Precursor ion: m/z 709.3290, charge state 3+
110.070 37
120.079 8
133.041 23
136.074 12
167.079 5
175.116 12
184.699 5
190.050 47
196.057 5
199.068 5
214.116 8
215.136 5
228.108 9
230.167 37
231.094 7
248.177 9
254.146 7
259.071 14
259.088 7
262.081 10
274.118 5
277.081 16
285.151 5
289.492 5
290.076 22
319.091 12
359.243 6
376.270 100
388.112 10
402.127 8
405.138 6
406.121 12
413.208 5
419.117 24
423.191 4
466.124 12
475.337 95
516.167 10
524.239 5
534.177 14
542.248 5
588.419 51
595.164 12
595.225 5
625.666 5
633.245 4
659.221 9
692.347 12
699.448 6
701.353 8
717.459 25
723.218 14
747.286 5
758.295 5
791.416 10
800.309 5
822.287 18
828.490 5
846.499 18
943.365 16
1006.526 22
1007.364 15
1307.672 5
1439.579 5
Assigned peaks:
- 376.270: y1 +K[TMT6plex]
- 475.337: y2 +V
- 588.419: y3 +L
- 717.459: y4 +E
- 846.499: y5 +E
- 1006.526: y6 +C[Carbamidomethyl]
- 190.050: b1 +[Acetyl]-M[Oxidation]
- 319.091: b2 +E
- 466.124: b3 +M[Oxidation]
- 595.164: b4 +E
- 723.218: b5 +Q
- 822.287: b6 +V
- 1007.364: b8 +NA
- 359.243: y1-NH3
- 699.448: y4-H2O
- 828.490: y5-H2O
- 402.127: b3-CH4SO
- 659.221: b5-CH4SO
- 758.295: b6-CH4SO
- 943.365: b8-CH4SO
- 214.116: int VN
- 231.094: int EE-CO
- 259.071: int EM[Oxidation]-H2O
- 259.088: int EE
- 262.081: int C[Carbamidomethyl]E-CO
- 274.118: int LC[Carbamidomethyl]
- 277.081: int EM[Oxidation]
- 285.151: int VNA
- 290.076: int C[Carbamidomethyl]E
- 388.112: int EM[Oxidation]E-H2O
- 405.138: int M[Oxidation]EQ
- 406.121: int EM[Oxidation]E
- 413.208: int QVNA
- 419.117: int C[Carbamidomethyl]EE
- 534.177: int EM[Oxidation]EQ
- 133.041: immonium C(cam)
- 230.167: whole tag
Proposed peptides:
* [Acetyl]-M[Oxidation]EM[Oxidation]EQVNALC[Carbamidomethyl]EELVK[TMT6plex] (very strong, 99%)
Mods: acetylation on the N-terminus, oxidation on M1, oxidation on M3, carbamidomethylation on C10 and a TMT 6/10/11-plex tag on K15
Chemical formula: C85[13C]4H149N20[15N]O32S3
Calculated monoisotopic mass: 2124.9944 Da
Precursor mass error: -13.7 ppm
Share of listed intensity explained: 77%
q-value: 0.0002

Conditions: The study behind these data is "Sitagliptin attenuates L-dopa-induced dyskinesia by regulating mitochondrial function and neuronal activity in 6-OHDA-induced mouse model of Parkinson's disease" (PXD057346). Taxonomy: Mus musculus. The sample: run type: fraction series; material: striatum; mixed conditions: vehicle + L-dopa and sitagliptin + L-dopa; fraction: fraction 05. The protease here was trypsin. Mass spectrometer: Orbitrap Exploris 240. Fragmentation method: HCD.